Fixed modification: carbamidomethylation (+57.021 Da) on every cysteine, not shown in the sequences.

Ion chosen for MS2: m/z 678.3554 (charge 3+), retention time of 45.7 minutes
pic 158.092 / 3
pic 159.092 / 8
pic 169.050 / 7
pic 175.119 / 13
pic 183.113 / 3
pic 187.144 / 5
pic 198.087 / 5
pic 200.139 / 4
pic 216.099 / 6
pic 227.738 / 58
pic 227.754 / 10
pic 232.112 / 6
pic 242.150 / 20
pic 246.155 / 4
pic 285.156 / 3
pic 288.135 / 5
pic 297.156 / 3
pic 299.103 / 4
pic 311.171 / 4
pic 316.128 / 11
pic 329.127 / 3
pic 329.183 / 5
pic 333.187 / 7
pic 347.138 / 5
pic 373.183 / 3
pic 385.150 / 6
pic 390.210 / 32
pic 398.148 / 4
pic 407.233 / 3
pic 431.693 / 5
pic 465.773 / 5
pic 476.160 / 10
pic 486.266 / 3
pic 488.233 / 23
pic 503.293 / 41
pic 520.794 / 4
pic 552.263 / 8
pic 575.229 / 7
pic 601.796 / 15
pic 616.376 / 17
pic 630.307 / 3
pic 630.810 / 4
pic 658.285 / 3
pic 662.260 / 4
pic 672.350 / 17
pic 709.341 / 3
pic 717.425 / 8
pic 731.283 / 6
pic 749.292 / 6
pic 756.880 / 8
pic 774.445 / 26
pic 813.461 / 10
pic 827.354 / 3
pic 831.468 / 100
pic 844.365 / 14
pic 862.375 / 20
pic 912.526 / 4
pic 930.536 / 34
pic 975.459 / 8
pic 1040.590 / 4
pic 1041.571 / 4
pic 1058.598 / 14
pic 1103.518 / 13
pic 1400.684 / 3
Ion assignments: y9 at 831.468 | y5 at 503.293 | y10 at 930.536 | y4 at 390.210 | y8 at 774.445 | b7 at 862.375 | internal LQ at 242.150 | parent-H2O+++ at 672.350 | y6 at 616.376 | b7-H2O at 844.365 | y11 at 1058.598 | b9 at 1103.518 | y1 at 175.119 | b2 at 316.128 | b3 at 476.160 | y9-H2O at 813.461 | b8 at 975.459 | imm. W at 159.092 | y7 at 717.425 | y3 at 333.187 | b4 at 575.229 | b6-H2O at 731.283 | b6 at 749.292 | internal GGT at 216.099 | internal GGT-H2O at 198.087 | a2 at 288.135 | y10++ at 465.773 | internal GGTI at 329.183 | internal CVS at 347.138 | b5 at 662.260 | y2 at 246.155 | y11-NH3 at 1041.571 | y10-H2O at 912.526 | y11-H2O++ at 520.794 | y11-H2O at 1040.590 | y9-H2O++ at 407.233 | y1-NH3 at 158.092 | y5-NH3 at 486.266 | y4-NH3 at 373.183 | internal QVG at 285.156 | internal CVS-H2O at 329.127
Peptide matches:
1. WECVSSILQVGGTIIGSAR, probability 0.99
Elemental formula: C88H145N25O28S
Monoisotopic mass: 2032.0412 Da
Error: +1.6 ppm
Explained intensity: 73%
Cleavages seen: 17 of 18
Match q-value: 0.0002
Precursor neutral mass: 2032.044 Da
Residues whose order the peaks leave open: W1-E2

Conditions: Enzyme: trypsin. Precursors were fragmented using HCD.